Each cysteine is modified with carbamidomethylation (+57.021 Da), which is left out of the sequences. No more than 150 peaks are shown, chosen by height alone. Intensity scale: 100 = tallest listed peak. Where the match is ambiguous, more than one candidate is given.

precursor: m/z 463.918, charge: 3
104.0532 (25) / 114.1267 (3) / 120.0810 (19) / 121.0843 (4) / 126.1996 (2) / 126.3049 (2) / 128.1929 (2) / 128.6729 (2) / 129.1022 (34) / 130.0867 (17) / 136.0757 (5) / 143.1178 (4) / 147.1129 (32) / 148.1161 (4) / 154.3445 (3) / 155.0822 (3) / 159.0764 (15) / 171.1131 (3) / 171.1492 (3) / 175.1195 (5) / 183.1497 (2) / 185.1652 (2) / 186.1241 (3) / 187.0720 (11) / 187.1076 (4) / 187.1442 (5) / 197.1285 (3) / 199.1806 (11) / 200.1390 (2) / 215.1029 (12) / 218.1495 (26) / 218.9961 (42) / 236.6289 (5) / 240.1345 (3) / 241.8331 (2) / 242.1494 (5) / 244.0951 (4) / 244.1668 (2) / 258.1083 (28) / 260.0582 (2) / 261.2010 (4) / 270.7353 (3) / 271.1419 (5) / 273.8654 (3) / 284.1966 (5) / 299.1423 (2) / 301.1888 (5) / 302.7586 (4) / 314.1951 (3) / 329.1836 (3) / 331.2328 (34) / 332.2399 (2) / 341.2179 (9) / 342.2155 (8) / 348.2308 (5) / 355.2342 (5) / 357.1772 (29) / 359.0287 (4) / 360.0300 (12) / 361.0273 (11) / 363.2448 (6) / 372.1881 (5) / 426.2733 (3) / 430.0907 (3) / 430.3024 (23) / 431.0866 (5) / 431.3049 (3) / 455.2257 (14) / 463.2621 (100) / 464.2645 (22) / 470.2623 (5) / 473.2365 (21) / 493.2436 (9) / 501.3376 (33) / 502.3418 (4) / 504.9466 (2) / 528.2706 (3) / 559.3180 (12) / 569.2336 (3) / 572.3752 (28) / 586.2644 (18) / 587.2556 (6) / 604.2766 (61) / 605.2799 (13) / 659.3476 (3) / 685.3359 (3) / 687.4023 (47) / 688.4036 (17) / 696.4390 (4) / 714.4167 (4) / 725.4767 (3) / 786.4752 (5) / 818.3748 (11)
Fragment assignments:
y1 +K	147.11
y2 +A	218.15
y3 +L	331.23
y4 +V	430.30
y5 +A	501.34
y6 +A	572.38
y7 +D	687.40
y8 +V	786.48
b3 +KQD	372.19
b4 +T	473.24
b5 +M	604.28
b7 +VD	818.37
y1-H2O	129.10
y1-NH3	130.09
y2-H2O	200.14
b2-NH3	240.13
b2-H2O++	120.08
b4-H2O	455.23
b5-H2O	586.26
b5-NH3	587.26
b6-H2O	685.34
internal AV-CO	143.12
internal DA-CO	159.08
internal AV	171.11
internal DA	187.07
internal VD-CO	187.11
internal VD	215.10
internal AAV	242.15
internal QD	244.10
internal DAA	258.11
internal AVL	284.20
internal AAVL	355.23
internal VDAA	357.18
immonium M	104.05
y1 M+1	148.12
y4 M+1	431.30
y5 M+1	502.34
b5 M+1	605.28
y7 M+1	688.40
Best hit: KQDTMVDAAVLAK
Match confidence: firm, 99%
Mods: none; Molecular formula: C59H104N16O20S; Matched intensity: 62%; Bond coverage: 10 of 12; Neutral mass: 1388.732 Da; Order taken from the database: K1-D3

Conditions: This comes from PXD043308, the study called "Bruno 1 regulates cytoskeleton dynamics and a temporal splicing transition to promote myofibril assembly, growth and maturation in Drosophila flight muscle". Sampled organism(s): Drosophila melanogaster. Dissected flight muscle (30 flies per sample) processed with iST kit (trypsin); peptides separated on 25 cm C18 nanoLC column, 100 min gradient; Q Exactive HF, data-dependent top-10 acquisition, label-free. Conditions of this sample: material: flight muscle. The protein sample was treated with trypsin for digestion. Acquisition details: instrument Q Exactive HF, fragmentation HCD.